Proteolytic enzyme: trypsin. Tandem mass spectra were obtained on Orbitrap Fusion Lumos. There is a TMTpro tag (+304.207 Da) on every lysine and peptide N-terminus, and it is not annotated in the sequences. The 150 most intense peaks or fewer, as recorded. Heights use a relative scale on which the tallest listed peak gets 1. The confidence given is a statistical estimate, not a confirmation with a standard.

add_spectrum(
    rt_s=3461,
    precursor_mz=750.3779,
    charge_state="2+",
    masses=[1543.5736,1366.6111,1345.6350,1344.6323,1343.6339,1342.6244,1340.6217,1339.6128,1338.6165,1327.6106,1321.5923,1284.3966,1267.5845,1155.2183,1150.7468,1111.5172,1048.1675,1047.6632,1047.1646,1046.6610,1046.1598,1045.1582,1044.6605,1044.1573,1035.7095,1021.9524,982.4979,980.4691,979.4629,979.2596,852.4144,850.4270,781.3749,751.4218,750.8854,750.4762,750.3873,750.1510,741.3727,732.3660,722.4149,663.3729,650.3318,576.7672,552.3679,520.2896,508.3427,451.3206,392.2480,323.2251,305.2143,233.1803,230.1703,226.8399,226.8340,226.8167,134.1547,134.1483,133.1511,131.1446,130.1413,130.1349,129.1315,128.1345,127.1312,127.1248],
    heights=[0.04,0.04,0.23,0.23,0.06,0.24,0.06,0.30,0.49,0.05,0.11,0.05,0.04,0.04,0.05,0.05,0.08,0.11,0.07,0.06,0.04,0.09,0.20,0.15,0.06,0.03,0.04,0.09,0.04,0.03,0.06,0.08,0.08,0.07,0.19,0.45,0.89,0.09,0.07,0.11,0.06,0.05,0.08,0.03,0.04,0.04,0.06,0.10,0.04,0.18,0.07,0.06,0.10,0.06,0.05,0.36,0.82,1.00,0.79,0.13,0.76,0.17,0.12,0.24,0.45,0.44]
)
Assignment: SEEMAQMITR [99%]
PTMs: only the fixed ones | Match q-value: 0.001 | Order not fixed by the main ion series: I8-R10
Annotated peaks:
127.1248: reporter
127.1312: reporter
128.1345: reporter
129.1315: reporter
130.1349: reporter
130.1413: reporter
131.1446: reporter
133.1511: reporter
134.1483: reporter
134.1547: reporter
305.2143: cleaved tag
392.2480: b1
520.2896: y4
650.3318: b3
741.3727: precursor-H2O++
781.3749: b4
850.4270: y7
852.4144: b5
979.4629: y8
980.4691: b6
1111.5172: b7